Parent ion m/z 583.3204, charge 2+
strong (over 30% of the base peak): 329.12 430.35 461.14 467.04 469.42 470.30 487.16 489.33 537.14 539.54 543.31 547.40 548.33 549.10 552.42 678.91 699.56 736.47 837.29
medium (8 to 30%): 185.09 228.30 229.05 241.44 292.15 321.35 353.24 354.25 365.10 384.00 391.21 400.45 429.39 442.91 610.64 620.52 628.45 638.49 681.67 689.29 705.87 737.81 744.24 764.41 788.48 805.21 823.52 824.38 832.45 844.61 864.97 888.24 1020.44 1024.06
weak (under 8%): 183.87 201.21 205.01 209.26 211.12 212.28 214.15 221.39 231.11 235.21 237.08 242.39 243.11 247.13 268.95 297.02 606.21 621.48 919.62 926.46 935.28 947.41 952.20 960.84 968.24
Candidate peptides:
#1 (+27.99)-NPNIIVGTPGR (very likely)
Formula: C50H84N16O16; Calculated mass: 1164.6251 Da; Share of listed intensity explained: 23%; Cleavages seen: 5 of 10; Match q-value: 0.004; Protein: DEAD-box ATP-dependent RNA helicase CshA (cshA, P96614); Order not fixed by the main ion series: N1-P2, N3-I4, I5-V6, P9-R11
Peak assignments:
329.12: y3
430.35: y4
487.16: y5
699.56: y7
926.46: y9
467.04: b4
736.47: b7
837.29: b8
214.15: y2-H2O

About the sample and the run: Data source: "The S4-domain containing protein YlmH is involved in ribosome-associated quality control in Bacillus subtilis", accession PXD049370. The sample originates from Bacillus subtilis subsp. subtilis str. 168. Experimental condition: strain: 168; material: cells; medium: LB; extract: anti-FLAG affinity pull-down, in-gel tryptic digest. Proteolysis was carried out with trypsin. Mass spectrometer: Q Exactive Plus. Low-resolution MS/MS; allow 0.5 m/z on fragment masses.